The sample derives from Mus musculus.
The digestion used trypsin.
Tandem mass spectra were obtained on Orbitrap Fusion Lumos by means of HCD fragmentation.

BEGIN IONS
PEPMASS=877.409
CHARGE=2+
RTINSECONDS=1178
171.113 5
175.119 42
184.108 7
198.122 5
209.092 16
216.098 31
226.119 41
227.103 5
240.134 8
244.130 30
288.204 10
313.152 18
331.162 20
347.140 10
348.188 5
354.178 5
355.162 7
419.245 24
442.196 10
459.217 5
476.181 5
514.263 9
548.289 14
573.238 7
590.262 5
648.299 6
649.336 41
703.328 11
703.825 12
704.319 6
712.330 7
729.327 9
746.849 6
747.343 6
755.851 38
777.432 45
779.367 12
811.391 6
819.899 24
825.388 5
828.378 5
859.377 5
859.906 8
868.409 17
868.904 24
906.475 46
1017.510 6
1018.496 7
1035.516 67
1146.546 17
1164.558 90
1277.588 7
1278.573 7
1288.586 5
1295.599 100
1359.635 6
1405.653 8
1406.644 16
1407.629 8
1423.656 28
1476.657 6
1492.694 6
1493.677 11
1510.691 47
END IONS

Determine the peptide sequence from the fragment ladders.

The precursor at m/z 877.409, charge 2+, has a neutral mass of 1752.803 Da.

y series (read from the C-terminus; start 19.018, water plus a proton):
y1 175.119: +156.101 = R
y2 288.204: +113.085 = L/I
y3 419.245: +131.041 = M
y4 548.289: +129.044 = E
y5 649.336: +101.047 = T
y6 777.432: +128.096 = K
y7 906.475: +129.043 = E
y8 1035.516: +129.041 = E
y9 1164.558: +129.042 = E
y10 1295.599: +131.041 = M
y11 1423.656: +128.057 = Q
y12 1510.691: +87.035 = S
Spacing between the final y ion and MH+: 243.12 = a gap, perhaps D + K, or G + W, or R + S

For the b series, read from the N-terminus and start from a proton (1.007):
b2 244.130: +243.123 = a gap, perhaps D + K, or R + S
b3 331.162: +87.032 = S
b4 459.217: +128.055 = Q
b5 590.262: +131.045 = M

Together the steps give (243.123 Da)SQMEEEKTEMLR, with each open stretch written as its mass. Any L could be I.

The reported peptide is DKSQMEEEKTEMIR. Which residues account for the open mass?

DK weighs 243.122, for the gap of 243.123.
Peptide mass: 1752.802 Da (calculated).

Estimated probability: 0.99
Peak identities: 175.12 y(1), 216.10 internal-SQ, 226.12 b(2)-18, 227.10 b(2)-17, 244.13 b(2), 288.20 y(2), 313.15 b(3)-18, 331.16 b(3), 347.14 internal-SQM, 419.25 y(3), 442.20 b(4)-17, 459.22 b(4), 476.18 internal-SQME, 548.29 y(4), 573.24 b(5)-17, 590.26 b(5), 648.30 y(10)^2, 649.34 y(5), 703.33 y(11)-18^2, 703.83 y(11)-17^2, 712.33 y(11)^2, 746.85 y(12)-18^2, 747.34 y(12)-17^2, 755.85 y(12)^2, 777.43 y(6), 811.39 y(13)-17^2, 819.90 y(13)^2, 868.41 prec-18^2, 868.90 prec-17^2, 906.48 y(7), 1017.51 y(8)-18, 1018.50 y(8)-17, 1035.52 y(8), 1146.55 y(9)-18, 1164.56 y(9), 1277.59 y(10)-18, 1278.57 y(10)-17, 1295.60 y(10), 1405.65 y(11)-18, 1406.64 y(11)-17, 1423.66 y(11), 1492.69 y(12)-18, 1493.68 y(12)-17, 1510.69 y(12)